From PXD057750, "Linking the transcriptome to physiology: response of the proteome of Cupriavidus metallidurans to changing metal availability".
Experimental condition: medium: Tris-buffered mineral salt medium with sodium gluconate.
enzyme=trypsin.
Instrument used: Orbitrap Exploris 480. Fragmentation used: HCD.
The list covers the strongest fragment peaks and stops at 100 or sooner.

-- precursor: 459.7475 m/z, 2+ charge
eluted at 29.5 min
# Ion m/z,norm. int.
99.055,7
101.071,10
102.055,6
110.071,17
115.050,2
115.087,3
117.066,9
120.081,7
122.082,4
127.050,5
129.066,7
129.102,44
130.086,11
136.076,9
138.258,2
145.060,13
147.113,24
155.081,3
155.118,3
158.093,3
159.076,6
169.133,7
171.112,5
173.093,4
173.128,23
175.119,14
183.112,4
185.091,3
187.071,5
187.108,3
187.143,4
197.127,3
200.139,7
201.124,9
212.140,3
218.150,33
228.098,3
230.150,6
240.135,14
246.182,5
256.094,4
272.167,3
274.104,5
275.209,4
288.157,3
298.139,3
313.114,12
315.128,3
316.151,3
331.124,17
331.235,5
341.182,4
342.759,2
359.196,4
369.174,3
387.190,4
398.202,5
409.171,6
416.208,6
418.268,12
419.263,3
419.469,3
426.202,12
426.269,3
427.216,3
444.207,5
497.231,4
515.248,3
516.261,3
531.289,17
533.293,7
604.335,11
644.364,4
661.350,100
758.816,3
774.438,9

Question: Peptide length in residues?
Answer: Peptide length = 10 residues.

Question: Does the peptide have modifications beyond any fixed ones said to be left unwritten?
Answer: Modifications to report: none.

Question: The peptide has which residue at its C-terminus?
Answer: That is lysine (K).

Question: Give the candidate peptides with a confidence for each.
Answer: GSIGADSIAK
Certainty: 99%

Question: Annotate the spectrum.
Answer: {"int(GA-CO)": 101.071, "a2": 117.066, "b2-H2O": 127.050, "int(GA)": 129.066, "y1-H2O": 129.102, "y1-NH3": 130.086, "b2": 145.060, "y1": 147.113, "int(AD-CO)": 159.076, "int(IG)": 171.112, "int(AD)": 187.071, "y2-H2O": 200.139, "y2-NH3": 201.124, "y2": 218.150, "a3": 230.150, "b3-H2O": 240.135, "int(ADS-H2O)": 256.094, "int(ADS)": 274.104, "int(DSI-H2O)": 298.139, "int(DSI)": 316.151, "int(GADS)": 331.124, "y3": 331.235, "int(ADSI)": 387.190, "y4": 418.268, "y5-NH3": 516.261, "y5": 533.293, "y6": 604.335, "y7": 661.350, "y8": 774.438}

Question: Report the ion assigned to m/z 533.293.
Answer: The signal at m/z 533.293 corresponds to y5, namely the last 5 residues (DSIAK), charge 1+.

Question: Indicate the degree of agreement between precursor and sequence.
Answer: The computed m/z is 459.7482; the error is therefore -1.5 ppm.

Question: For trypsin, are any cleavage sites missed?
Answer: None were missed.

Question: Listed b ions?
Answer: b2.